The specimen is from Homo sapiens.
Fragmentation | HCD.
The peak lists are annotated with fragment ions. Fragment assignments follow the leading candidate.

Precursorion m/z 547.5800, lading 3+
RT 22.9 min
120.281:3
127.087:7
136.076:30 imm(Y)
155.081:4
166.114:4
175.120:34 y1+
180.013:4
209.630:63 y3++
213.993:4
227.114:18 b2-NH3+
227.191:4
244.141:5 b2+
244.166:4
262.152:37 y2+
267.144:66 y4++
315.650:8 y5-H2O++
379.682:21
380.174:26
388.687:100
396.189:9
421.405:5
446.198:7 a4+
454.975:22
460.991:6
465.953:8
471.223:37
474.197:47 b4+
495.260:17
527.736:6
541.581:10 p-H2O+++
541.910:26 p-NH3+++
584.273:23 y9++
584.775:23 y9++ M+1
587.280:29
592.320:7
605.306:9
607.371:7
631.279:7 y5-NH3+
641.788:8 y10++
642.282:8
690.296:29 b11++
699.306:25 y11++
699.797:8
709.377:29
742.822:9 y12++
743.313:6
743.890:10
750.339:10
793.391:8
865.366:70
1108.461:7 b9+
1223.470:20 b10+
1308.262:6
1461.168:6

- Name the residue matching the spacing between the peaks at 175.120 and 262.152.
  The interval measures 87.032 and matches serine (S), residue mass 87.032.

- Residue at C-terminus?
  R, that is, arginine.

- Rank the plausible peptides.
  RSDDQDYLDDRSR
Reliability: 90%

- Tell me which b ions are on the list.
  b2, b4, b9, b10 and b11.

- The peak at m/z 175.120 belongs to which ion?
  m/z 175.120 is identified as y1+, representing the last residue (R), charge 1+.

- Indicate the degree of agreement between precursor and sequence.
  The calculated m/z comes out at 547.5802, for an error of -0.3 ppm.